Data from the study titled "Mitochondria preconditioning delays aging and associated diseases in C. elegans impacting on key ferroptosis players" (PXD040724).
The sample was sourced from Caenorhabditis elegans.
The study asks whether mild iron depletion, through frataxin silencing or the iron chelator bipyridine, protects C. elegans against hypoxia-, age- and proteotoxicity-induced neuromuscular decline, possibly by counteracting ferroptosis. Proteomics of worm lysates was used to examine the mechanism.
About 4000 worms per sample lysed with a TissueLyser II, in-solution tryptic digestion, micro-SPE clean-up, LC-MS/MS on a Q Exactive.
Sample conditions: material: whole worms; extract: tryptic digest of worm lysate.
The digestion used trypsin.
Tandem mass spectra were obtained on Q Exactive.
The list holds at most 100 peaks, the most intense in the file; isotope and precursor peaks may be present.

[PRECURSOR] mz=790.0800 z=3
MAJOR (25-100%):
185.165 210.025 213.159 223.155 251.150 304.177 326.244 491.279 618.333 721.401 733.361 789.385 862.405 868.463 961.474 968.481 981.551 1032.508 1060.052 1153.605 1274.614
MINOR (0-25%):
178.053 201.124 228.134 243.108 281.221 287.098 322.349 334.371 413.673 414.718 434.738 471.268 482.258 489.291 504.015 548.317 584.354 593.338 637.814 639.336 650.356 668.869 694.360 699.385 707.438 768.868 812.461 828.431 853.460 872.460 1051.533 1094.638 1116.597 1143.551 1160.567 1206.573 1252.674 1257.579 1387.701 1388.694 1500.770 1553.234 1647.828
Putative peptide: HIATGLGAFLLNQAVEDEWRK (90%)
Modified residues: none; Molecular formula: C107H166N30O31; Calculated monoisotopic mass: 2367.2335 Da; Mass error: -6.5 ppm; Bonds covered: 14 of 20; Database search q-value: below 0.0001; From protein: Proteasome subunit beta (pbs-7, P90868); Position in protein: 151-171; Observed mass: 2367.218 Da
Ions assigned: 489.291 = y3; 618.333 = y4; 733.361 = y5; 862.405 = y6; 961.474 = y7; 1032.508 = y8; 1160.567 = y9; 1274.614 = y10; 637.814 = y10²⁺; 1387.701 = y11; 694.360 = y11²⁺; 1500.770 = y12; 1647.828 = y13; 251.150 = b2; 593.338 = b6; 650.356 = b7; 721.401 = b8; 868.463 = b9; 434.738 = b9²⁺; 981.551 = b10; 491.279 = b10²⁺; 1094.638 = b11; 668.869 = b13²⁺; 1143.551 = y9-NH3; 1257.579 = y10-NH3; 304.177 = b3-H2O; 223.155 = a2; 228.134 = int. LN; 243.108 = int. NQ; 1388.694 = y11 isotope